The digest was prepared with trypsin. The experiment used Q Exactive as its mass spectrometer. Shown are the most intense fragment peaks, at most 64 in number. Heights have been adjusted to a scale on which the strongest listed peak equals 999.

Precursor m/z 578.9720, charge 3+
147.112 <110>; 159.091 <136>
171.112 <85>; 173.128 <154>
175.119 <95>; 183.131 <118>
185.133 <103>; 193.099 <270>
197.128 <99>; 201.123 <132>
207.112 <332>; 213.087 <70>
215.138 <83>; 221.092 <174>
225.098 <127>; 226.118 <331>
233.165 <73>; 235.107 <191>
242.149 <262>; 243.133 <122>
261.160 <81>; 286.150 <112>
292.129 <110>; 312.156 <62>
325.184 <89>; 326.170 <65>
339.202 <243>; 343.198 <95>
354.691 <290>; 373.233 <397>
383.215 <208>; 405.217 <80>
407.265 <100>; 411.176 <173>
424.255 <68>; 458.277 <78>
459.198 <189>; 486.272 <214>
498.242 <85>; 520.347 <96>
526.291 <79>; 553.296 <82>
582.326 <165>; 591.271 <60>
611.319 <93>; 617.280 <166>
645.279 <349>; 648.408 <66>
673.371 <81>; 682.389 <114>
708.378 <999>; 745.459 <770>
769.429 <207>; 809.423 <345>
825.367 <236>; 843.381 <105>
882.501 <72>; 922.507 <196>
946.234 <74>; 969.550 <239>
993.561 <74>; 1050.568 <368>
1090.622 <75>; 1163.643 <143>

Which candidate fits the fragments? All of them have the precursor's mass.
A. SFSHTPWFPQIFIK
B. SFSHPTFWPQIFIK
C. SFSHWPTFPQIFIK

Best fit: C

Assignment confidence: very high, 99%
Interpreted peaks:
y1: 147.112
Imm-W: 159.091
a2: 207.112
b2: 235.107
internal-PQI: 339.202
y6 2+: 373.233
y3: 407.265
internal-SHW: 411.176
b4: 459.198
internal-FPQI: 486.272
y4: 520.347
a5: 617.280
b5: 645.279
y5: 648.408
y6: 745.459
b7-H2O: 825.367
b7: 843.381
y8: 993.561
y9: 1090.622